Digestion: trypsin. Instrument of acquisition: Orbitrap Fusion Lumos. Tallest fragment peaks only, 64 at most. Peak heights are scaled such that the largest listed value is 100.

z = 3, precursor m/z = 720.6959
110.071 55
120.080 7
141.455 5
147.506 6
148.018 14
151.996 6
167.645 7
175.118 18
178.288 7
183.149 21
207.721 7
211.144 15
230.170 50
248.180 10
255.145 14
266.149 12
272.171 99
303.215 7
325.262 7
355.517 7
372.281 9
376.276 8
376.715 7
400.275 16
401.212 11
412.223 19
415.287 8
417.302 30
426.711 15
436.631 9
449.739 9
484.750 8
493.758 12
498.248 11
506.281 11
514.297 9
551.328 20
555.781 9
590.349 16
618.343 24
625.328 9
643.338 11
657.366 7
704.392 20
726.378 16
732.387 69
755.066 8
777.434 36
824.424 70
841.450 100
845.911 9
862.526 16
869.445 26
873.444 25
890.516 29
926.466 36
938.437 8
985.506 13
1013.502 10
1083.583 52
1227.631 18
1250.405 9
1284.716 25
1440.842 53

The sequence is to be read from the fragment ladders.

The precursor ion (m/z 720.6959, charge 3+) has a neutral mass of 2159.066 Da.

Take water plus a proton (19.018) as the start and read the y series from the C-terminus:
y1 175.118: +156.100 = R
y2 272.171: +97.053 = P
y3 401.212: +129.041 = E
y4 514.297: +113.085 = L/I
y5 643.338: +129.041 = E
From the last y ion to the whole peptide (MH+): 1516.74 = residues left unassigned

b ions, from the N-terminus, starting at a proton (1.007):
b2 400.275: +399.268 = a gap that could be A + V, or G + L/I, after taking off the terminal +229.16
b ion 618.343: +218.068 = a gap that could be A + M(+15.99), or M + S
b ion 732.387: +114.044 = N
b ion 869.445: +137.058 = H
b ion 926.466: +57.021 = G
b ion 1013.502: +87.036 = S

Given the precursor mass, the b ion at 1013.502 and the y ion at 643.338 break bonds that are 504.24 apart: residues left unassigned

So far the sequence reads [gap 399.268][gap 218.068]NHGS[gap 504.24]ELEPR, with masses in place of the unread parts. L stands for leucine or isoleucine, which have the same mass.

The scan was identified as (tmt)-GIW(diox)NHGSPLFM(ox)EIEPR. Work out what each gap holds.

(tmt)-GI accounts for the 399.268 gap (calc. 399.268).
W(diox) accounts for the 218.068 gap (calc. 218.069).
PLFM(ox) accounts for the 504.24 gap (calc. 504.241).
Total: 2159.067 Da calculated, 2159.066 Da from the precursor.

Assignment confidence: 85%
Ions assigned:
- 110.071: imm. H
- 120.080: imm. F
- 175.118: y1+
- 230.170: cleaved tag
- 255.145: y2-NH3+
- 272.171: y2+
- 372.281: a2+
- 400.275: b2+
- 401.212: y3+
- 426.711: b5-NH3++
- 498.248: b7-H2O++
- 514.297: y4+
- 555.781: b8++
- 590.349: a3+
- 618.343: b3+
- 625.328: y5-H2O+
- 643.338: y5+
- 704.392: a4+
- 726.378: y6-CH4SO+
- 732.387: b4+
- 841.450: a5+
- 869.445: b5+
- 873.444: y7-CH4SO+
- 926.466: b6+
- 985.506: a7+
- 1013.502: b7+
- 1083.583: y9-CH4SO+
- 1227.631: y11-CH4SO+